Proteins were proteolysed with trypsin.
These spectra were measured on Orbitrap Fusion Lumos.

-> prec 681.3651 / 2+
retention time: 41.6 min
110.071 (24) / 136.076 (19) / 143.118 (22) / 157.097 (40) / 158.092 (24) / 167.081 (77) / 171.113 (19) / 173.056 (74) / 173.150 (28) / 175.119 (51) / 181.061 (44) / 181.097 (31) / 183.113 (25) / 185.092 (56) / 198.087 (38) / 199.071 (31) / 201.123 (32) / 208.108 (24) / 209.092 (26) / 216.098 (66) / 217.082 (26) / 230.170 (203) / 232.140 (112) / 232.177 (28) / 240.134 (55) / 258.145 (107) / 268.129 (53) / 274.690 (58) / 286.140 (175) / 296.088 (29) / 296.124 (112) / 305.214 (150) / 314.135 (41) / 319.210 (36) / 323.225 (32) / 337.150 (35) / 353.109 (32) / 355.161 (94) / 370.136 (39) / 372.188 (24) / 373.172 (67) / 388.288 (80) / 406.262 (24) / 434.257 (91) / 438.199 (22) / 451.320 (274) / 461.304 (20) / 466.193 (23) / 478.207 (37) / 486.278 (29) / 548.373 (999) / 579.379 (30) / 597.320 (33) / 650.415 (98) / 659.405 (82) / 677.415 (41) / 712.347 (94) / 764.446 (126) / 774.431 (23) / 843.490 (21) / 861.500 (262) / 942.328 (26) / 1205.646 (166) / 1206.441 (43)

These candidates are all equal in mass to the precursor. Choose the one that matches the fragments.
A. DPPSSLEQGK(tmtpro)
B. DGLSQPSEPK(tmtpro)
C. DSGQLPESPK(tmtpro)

Select B (DGLSQPSEPK(tmtpro)).

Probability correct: 99%
Annotation:
143.118 int. GL-28
157.097 int. PS-28
167.081 int. PS-18
171.113 int. GL
173.056 b2
183.113 int. LS-18
185.092 int. PS
198.087 int. SQ-18
199.071 int. SE-18
201.123 int. LS
216.098 int. SQ
217.082 int. SE
258.145 a3
268.129 b3-18
286.140 b3
296.124 int. PSE-18
305.214 whole tag
314.135 int. PSE
355.161 b4-18
373.172 b4
451.320 y1
486.278 y6-18^2
548.373 y2
659.405 y3-18
677.415 y3
764.446 y4
843.490 y5-18
861.500 y5